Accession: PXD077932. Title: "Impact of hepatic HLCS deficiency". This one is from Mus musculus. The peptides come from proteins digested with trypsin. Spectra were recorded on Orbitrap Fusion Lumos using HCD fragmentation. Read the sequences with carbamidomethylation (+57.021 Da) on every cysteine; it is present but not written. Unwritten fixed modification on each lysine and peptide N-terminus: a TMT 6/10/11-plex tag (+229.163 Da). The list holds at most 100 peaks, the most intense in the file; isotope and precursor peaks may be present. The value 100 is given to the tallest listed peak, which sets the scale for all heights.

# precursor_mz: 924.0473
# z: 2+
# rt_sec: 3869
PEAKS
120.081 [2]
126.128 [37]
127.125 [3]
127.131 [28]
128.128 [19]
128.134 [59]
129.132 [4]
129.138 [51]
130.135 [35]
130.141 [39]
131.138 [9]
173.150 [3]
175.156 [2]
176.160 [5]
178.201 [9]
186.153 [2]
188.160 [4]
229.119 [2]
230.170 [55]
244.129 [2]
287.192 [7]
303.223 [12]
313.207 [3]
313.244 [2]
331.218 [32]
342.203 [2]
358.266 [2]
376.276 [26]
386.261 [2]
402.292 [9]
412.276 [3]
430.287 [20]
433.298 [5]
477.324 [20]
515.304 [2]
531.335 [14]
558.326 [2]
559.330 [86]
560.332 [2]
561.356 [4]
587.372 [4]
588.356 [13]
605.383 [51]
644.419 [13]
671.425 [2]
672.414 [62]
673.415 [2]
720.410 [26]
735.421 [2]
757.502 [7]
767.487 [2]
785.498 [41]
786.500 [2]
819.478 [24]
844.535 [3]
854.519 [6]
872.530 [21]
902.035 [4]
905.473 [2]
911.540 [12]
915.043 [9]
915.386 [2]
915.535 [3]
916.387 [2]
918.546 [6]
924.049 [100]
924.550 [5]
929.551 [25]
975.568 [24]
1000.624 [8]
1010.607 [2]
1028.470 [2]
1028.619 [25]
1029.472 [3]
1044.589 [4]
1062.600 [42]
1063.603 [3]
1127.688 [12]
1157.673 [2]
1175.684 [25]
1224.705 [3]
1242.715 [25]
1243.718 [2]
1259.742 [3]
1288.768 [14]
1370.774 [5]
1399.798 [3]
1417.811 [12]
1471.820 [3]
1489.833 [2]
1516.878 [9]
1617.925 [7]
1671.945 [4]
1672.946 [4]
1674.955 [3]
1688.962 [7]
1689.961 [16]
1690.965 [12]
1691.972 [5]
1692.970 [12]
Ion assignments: 126.13 reporter, 127.13 reporter, 127.13 reporter, 128.13 reporter, 128.13 reporter, 129.13 reporter, 129.14 reporter, 130.14 reporter, 130.14 reporter, 131.14 reporter, 229.12 VE internal, 230.17 tag ion, 244.13 SGV internal, 303.22 a1, 331.22 b1, 342.20 VEL internal, 358.27 y1-H2O, 376.28 y1, 402.29 a2, 412.28 b2-H2O, 430.29 b2, 477.32 y2, 531.34 a3, 559.33 b3, 560.33 b3 13C, 587.37 y3-H2O, 605.38 y3, 644.42 a4, 672.41 b4, 673.42 b4 13C, 720.41 y4, 757.50 a5, 767.49 b5-H2O, 785.50 b5, 786.50 b5 13C, 819.48 y5, 844.54 a6, 854.52 b6-H2O, 872.53 b6, 911.54 b7-H2O, 915.04 precursor-H2O^2, 918.55 y6, 924.05 precursor^2, 924.55 precursor^2 13C, 929.55 b7, 975.57 y7, 1000.62 a8, 1010.61 b8-H2O, 1028.62 b8, 1044.59 y8-H2O, 1062.60 y8, 1063.60 y8 13C, 1127.69 b9, 1157.67 y9-H2O, 1175.68 y9, 1224.71 b10-H2O, 1242.72 b10, 1243.72 b10 13C, 1288.77 y10, 1370.77 b11, 1399.80 y11-H2O, 1417.81 y11, 1471.82 b12, 1516.88 y12
Top hit: TVELLSGVVDQTK [99%]
Mods: only the fixed ones; Mass error: -0.9 ppm; Bonds covered: 12 of 12; Protein match: Electrogenic aspartate/glutamate antiporter SLC25A13, mitochondrial (Slc25a13, Q9QXX4); Protein's organism: Mus musculus; Precursor neutral mass: 1846.080 Da